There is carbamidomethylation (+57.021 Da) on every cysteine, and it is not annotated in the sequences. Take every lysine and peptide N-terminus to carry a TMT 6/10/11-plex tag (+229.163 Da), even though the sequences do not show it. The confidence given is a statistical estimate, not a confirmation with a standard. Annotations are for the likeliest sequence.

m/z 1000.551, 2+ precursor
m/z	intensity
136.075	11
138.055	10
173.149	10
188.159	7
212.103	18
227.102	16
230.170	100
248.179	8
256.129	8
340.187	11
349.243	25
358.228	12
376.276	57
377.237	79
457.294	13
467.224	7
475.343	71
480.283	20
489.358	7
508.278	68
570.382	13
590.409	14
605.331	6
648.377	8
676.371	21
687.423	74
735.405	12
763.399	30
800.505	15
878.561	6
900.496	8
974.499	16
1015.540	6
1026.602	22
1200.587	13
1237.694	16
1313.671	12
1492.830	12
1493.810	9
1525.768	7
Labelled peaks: {"y1": 376.276, "y2": 475.343, "y4": 687.423, "y5": 800.505, "y7": 1026.602, "y9": 1237.694, "y12": 1492.830, "b1": 377.237, "b2": 508.278, "b3": 605.331, "b4": 676.371, "b5": 763.399, "b7": 974.499, "b9": 1200.587, "b10": 1313.671, "b12": 1525.768, "a1": 349.243, "a2": 480.283, "a4": 648.377, "a5": 735.405, "int PN": 212.103, "int PE": 227.102, "int PAS": 256.129, "int PEL": 340.187, "int PASPN": 467.224, "cleaved tag": 230.170}
Candidate sequences:
1) FMPASPNPELPDVK (firm, 99%)
Calculated mass: 1999.0854 Da; Bonds covered: 10 of 13

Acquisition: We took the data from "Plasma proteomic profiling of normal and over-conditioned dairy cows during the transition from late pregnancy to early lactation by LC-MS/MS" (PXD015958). The sample was sourced from Bos taurus. The study asks how the plasma proteome of dairy cows changes during the transition from late pregnancy to early lactation, and whether it differs between over-conditioned (high body condition score) and normal cows. Plasma from 5 cows per group at days -49, +7 and +21 relative to calving was measured by TMT 10plex quantitative proteomics, with a pooled internal standard in each plex. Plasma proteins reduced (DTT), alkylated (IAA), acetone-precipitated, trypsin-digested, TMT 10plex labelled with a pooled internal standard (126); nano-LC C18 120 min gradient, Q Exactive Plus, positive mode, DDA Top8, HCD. Sample details: strain: Holstein; material: blood plasma. Proteolytic enzyme: trypsin. MS used: Q Exactive Plus.